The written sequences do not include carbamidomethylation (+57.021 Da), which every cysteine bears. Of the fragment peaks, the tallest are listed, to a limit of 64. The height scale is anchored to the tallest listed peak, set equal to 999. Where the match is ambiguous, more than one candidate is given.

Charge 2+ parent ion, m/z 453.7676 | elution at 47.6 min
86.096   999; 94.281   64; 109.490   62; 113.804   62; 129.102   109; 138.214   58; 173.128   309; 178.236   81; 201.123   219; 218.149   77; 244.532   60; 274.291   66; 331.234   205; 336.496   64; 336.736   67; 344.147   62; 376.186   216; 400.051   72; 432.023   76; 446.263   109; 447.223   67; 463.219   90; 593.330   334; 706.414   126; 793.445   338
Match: LSIFDIAK
Reliability: 50%
Competing matches: LSIFDLAK - 50%
Leucine and isoleucine cannot be told apart here.
Marked peaks (first sequence):
86.096 → imm(L/I)
129.102 → y1-H2O
173.128 → a2
201.123 → b2
218.149 → y2
331.234 → y3
376.186 → internal IFD
446.263 → y4
447.223 → internal FDIA
463.219 → internal SIFD
593.330 → y5
706.414 → y6
793.445 → y7

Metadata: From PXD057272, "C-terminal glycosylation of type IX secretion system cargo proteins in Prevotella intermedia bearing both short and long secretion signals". This sample is of Prevotella intermedia ATCC 25611 = DSM 20706 origin. Peptides were generated by digestion with trypsin. Data were collected on Orbitrap Fusion Lumos.